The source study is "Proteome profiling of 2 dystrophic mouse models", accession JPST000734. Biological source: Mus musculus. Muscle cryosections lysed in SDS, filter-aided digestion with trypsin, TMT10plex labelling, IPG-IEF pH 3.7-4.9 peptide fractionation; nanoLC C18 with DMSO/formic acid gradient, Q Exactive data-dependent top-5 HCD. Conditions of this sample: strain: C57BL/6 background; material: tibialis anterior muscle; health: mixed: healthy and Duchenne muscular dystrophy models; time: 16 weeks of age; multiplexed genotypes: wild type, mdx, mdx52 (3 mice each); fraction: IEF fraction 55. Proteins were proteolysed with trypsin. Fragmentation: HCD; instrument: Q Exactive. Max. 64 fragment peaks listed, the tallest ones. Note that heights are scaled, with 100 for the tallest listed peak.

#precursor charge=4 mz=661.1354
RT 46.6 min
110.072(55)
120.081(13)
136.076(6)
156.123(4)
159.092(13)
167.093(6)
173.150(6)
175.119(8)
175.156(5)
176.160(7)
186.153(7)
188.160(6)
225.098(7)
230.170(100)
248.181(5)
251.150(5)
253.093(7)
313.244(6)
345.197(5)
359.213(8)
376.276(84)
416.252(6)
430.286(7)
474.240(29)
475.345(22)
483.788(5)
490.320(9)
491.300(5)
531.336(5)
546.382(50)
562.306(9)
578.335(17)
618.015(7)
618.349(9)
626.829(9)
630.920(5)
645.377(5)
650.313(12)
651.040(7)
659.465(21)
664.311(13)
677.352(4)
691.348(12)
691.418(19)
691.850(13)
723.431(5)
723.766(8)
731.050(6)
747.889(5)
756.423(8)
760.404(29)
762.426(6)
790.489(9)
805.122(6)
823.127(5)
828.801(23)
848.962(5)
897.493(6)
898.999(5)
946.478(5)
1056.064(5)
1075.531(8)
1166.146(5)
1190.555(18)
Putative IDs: {"(tmt)-EDK(tmt)YEEEIK(tmt)VLSDK(tmt)": "high"}
Elemental formula: C107[13C]16H201N21[15N]4O37
Calculated monoisotopic mass: 2640.5033 Da
Precursor error: +3.5 ppm
From protein: Tropomyosin alpha-1 chain (Tpm1, P58771)
Position in protein: 218-231
Neutral mass: 2640.512 Da
Order not shown by the fragments: Y4-E5
Fragment annotation:
- 230.170: tag ion
- 376.276: y1
- 474.240: b2
- 691.418: y4
- 578.335: y3
- 691.850: b7^2+ M+1
- 691.348: b7^2+
- 618.349: b9^3+ M+1
- 626.829: b6^2+
- 562.306: b5^2+
- 790.489: y5
- 359.213: b1
- 723.766: y12^3+ M+1
- 618.015: b9^3+
- 651.040: b10^3+
- 416.252: b3^2+
- 897.493: y11-NH3^2+
- 136.076: imm(Y)
- 630.920: y7^2+
- 723.431: y12^3+
- 491.300: y2
- 747.889: b8^2+